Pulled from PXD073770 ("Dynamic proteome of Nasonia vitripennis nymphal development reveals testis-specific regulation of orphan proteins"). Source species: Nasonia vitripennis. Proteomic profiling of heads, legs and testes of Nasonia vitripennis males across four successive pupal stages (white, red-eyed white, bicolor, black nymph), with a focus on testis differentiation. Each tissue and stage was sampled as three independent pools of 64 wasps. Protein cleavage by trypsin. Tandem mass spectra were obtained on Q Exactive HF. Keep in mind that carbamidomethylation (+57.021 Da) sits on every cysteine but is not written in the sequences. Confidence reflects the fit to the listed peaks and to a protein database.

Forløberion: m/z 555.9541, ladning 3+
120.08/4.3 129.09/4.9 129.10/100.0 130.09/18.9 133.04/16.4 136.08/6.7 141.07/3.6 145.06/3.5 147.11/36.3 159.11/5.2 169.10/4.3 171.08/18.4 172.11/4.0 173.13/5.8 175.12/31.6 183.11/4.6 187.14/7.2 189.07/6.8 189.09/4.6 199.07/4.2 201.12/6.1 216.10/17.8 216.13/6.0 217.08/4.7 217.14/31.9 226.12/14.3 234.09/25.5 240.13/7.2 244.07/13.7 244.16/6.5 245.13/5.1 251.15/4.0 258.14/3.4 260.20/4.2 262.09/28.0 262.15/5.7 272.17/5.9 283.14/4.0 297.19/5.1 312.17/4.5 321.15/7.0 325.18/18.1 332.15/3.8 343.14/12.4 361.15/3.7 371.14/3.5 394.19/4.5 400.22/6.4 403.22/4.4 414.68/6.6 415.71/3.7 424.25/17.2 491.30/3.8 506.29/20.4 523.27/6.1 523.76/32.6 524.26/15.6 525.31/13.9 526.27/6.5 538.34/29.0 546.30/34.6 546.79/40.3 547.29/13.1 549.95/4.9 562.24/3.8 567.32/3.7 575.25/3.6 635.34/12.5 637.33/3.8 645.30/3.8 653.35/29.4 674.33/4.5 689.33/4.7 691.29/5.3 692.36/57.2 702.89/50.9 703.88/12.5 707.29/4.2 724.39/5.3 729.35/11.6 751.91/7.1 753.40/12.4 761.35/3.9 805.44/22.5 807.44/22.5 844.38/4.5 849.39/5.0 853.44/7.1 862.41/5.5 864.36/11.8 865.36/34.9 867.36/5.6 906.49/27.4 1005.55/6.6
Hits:
1) CTVGDKVTLGEGSSKK (99%)
Monoisotopic mass: 1664.8403 Da; Precursor error: +0.1 ppm; Share of listed intensity explained: 44%; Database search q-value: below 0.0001; Order not fixed by the main ion series: G4-D5, G12-K15
Interpreted peaks: y1-H2O 129.10, y1-NH3 130.09, a1 133.04, y1 147.11, y4-H2O²⁺ 216.13, a2 234.09, TVG-H2O internal 240.13, b2-H2O 244.07, TVG internal 258.14, b2 262.09, b3-H2O 343.14, b3 361.15, VGDK internal 400.22, y5 506.29, precursor-H2O³⁺ 549.95, y11²⁺ 567.32, y6 635.34, y13²⁺ 653.35, y7 692.36, y14²⁺ 702.89, y15²⁺ 753.40, y8 805.44, b8-NH3 844.38, y9 906.49, y10 1005.55